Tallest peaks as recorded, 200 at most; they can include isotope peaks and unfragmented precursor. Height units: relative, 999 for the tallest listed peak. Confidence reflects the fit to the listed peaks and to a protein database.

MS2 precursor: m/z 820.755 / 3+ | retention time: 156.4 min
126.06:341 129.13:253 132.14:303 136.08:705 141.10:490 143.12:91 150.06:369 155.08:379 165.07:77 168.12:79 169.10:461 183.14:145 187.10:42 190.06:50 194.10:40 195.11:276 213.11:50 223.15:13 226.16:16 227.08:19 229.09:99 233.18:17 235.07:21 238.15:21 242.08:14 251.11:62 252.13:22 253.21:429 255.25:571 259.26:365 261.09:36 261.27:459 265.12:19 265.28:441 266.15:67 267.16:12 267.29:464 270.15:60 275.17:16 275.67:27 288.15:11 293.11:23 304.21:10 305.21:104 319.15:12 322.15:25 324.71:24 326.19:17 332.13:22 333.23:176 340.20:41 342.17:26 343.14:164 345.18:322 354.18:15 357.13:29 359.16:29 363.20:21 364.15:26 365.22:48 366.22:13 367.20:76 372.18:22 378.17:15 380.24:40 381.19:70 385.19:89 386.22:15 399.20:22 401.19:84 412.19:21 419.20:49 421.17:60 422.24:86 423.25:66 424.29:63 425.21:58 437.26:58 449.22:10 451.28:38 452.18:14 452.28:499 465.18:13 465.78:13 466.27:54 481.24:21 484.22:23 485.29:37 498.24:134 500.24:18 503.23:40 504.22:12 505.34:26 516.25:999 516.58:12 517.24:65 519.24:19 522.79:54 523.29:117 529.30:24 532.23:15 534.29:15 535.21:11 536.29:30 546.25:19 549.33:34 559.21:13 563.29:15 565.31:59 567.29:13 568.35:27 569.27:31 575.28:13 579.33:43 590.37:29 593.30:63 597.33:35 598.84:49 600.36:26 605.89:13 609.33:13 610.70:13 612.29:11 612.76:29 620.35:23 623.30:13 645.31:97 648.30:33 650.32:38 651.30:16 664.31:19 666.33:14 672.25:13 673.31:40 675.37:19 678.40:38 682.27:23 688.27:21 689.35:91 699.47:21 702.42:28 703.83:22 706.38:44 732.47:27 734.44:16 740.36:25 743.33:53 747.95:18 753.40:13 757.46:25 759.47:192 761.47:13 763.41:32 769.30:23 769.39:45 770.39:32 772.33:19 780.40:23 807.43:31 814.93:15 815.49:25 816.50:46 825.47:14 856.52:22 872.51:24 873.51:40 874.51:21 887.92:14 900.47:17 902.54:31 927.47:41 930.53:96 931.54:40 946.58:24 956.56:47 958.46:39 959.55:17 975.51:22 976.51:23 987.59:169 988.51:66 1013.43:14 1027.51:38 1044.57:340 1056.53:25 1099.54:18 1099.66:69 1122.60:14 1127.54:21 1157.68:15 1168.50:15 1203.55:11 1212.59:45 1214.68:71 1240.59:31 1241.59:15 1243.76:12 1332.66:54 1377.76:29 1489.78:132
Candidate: (+304.21)-FPPLGGGGGIGYEANPGVPPATM, confident, 99%
Mods: a TMTpro tag on the N-terminus | Elemental formula: C106[13C]7H171N25[15N]2O32S | Monoisotopic mass: 2459.2480 Da | Intensity explained: 33% | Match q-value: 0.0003 | Precursor neutral mass: 2459.243 Da | Peptide ends: one end was not made by the enzyme | Order not fixed by the main ion series: P3-L4, E13-N15, P16-V18
Annotated peaks: 129.13 reporter ion, 132.14 reporter ion, 136.08 imm. Y, 150.06 y1, 251.11 y2, 266.15 int PPA, 305.21 cleaved tag, 322.15 y3, 364.15 int YEA, 365.22 int PPLG, 366.22 int PPLG 13C, 367.20 int PPAT, 401.19 y4-H2O, 419.20 y4, 421.17 int GYEA, 422.24 int PPLGG, 424.29 a1, 452.28 b1, 498.24 y5-H2O, 516.25 y5, 549.33 b2, 759.47 b4, 769.39 y8, 770.39 y8 13C, 816.50 b5, 873.51 b6, 874.51 b6 13C, 902.54 a7, 930.53 b7, 931.54 b7 13C, 1044.57 b9, 1157.68 b10, 1214.68 b11, 1377.76 b12

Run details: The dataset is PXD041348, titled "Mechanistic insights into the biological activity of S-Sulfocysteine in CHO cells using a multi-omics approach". Sample from Cricetulus griseus. The sample: run type: fraction series; strain: CHO-K1 GS; material: cells; extract: tryptic peptides, high pH reversed-phase fraction; fraction: fraction 3. The protease used was trypsin. Data were collected on timsTOF Pro.